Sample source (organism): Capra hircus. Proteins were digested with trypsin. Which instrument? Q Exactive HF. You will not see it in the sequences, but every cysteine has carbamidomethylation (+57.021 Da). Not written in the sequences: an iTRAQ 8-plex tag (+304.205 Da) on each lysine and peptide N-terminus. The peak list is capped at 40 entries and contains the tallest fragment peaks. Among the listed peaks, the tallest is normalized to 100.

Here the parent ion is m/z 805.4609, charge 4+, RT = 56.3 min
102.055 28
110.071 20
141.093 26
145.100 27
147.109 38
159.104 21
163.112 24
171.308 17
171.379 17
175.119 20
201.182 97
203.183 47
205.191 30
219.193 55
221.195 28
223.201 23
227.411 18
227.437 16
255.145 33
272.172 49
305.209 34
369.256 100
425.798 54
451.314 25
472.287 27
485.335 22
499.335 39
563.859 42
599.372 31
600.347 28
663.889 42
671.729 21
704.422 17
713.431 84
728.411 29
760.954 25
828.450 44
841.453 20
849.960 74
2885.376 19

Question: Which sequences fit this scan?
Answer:
#1 KLFEAEEQDLFKDIQSLPR (99%)

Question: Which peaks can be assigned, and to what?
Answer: 102.055: imm(E), 175.119: y1, 255.145: y2-17, 272.172: y2, 369.256: b1(2+), 425.798: b2(2+), 472.287: y4, 499.335: b3(2+), 563.859: b4(2+), 599.372: b5(2+), 600.347: y5, 663.889: b6(2+), 704.422: y9(2+), 713.431: y6, 728.411: b7(2+), 760.954: y10(2+), 828.450: y7, 841.453: b9-17(2+), 849.960: b9(2+)

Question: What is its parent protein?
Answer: EH domain-containing protein 1 (A0A8C2RD19), residues 286 to 304 (other genes whose proteins hold it: 2).

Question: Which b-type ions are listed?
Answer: b1, b2, b3, b4, b5, b6, b7 and b9.